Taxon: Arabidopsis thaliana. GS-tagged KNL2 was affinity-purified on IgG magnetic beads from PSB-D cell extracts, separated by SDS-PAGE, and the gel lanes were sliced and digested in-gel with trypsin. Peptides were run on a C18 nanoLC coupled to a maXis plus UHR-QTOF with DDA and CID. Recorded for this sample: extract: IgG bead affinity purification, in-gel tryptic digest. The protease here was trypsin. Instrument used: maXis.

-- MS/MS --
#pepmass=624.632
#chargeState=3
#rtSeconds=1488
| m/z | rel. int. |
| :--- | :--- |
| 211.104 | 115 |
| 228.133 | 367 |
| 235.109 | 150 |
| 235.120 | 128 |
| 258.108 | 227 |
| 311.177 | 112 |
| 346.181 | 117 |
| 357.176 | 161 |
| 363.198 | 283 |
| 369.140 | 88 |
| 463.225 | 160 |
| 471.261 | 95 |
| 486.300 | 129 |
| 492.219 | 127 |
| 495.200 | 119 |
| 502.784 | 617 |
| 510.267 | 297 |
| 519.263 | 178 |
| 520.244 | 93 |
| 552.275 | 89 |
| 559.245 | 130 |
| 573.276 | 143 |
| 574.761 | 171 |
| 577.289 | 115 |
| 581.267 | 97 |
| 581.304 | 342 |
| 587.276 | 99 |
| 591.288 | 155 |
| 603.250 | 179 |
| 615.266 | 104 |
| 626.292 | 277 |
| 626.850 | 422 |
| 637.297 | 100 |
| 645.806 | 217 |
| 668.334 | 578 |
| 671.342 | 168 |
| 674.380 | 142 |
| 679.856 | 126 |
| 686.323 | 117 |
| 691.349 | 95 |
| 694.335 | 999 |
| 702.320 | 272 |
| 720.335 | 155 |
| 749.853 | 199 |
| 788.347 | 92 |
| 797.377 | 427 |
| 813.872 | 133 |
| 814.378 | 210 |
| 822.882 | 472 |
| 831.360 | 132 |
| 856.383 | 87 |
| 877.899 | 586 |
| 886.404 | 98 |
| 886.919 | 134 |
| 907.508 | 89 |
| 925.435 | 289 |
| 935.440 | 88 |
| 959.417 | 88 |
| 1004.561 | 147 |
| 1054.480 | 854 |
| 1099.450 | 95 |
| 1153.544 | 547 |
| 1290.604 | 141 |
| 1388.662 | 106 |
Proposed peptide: VQEQPHVEQESAFSTR, 99%
Chemical formula: C79H122N24O29
Bond coverage: 13 of 15
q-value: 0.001
Precursor neutral mass: 1870.874 Da
Order not fixed by the main ion series: S14-R16
Explained peaks:
- 694.335: y12 2+
- 1054.480: y9
- 877.899: y15-H2O 2+
- 668.334: y6
- 1153.544: y10
- 822.882: y14 2+
- 797.377: y7
- 228.133: b2
- 581.304: y5
- 510.267: y4
- 925.435: y8
- 363.198: y3
- 702.320: b6-NH3
- 258.108: internal QE
- 645.806: y11 2+
- 814.378: y14-H2O 2+ iso1
- 749.853: y13-NH3 2+
- 357.176: b3
- 463.225: y8 2+
- 591.288: internal PHVEQ
- 235.109: internal FS
- 1290.604: y11
- 886.919: y15 2+
- 813.872: y14-H2O 2+
- 235.120: internal PH
- 492.219: internal EQPH
- 211.104: b2-NH3
- 637.297: b11-H2O 2+